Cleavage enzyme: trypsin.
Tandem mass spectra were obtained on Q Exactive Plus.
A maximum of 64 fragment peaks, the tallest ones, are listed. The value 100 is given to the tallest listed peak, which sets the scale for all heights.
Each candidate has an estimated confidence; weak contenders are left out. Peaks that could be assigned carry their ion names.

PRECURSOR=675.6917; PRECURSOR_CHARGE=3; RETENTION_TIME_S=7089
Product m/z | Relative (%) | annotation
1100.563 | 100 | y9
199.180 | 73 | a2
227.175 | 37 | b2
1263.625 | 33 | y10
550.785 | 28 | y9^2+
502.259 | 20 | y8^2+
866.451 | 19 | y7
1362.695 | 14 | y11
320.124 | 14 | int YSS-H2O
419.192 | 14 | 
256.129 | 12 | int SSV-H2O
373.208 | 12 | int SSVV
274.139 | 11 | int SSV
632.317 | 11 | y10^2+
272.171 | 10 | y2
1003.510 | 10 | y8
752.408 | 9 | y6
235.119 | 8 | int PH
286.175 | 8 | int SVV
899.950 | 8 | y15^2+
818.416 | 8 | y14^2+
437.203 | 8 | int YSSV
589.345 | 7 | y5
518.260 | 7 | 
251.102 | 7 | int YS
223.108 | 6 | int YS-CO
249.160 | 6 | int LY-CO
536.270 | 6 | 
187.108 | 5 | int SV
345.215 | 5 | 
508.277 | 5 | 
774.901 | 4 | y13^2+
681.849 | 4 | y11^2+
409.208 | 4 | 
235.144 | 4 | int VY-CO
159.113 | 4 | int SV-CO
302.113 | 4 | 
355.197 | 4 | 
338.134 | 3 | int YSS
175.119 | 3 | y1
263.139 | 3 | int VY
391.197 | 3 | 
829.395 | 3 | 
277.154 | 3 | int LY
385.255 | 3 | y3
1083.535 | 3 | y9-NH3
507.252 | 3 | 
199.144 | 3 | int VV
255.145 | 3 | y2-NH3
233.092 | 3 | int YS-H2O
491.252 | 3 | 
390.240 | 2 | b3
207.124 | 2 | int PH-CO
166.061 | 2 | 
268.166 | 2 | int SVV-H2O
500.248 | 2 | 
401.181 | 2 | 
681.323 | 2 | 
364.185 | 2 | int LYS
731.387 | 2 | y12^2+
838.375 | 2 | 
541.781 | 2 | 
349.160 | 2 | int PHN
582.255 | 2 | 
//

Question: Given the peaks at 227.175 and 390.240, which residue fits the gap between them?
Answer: For a gap of 163.065, the match is tyrosine (Y), with residue mass 163.063.

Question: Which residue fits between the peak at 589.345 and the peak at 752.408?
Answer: Observed 163.063, residue mass 163.063, matched to tyrosine (Y).

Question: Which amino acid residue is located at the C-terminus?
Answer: R, arginine.

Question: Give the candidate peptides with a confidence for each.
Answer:
- ILYSSVVYPHNYGFIPR (0.99)

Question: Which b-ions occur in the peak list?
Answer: b2 and b3.

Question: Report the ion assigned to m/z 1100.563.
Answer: Ion y9 is the peak at m/z 1100.563: the last 9 residues (PHNYGFIPR), charge 1+.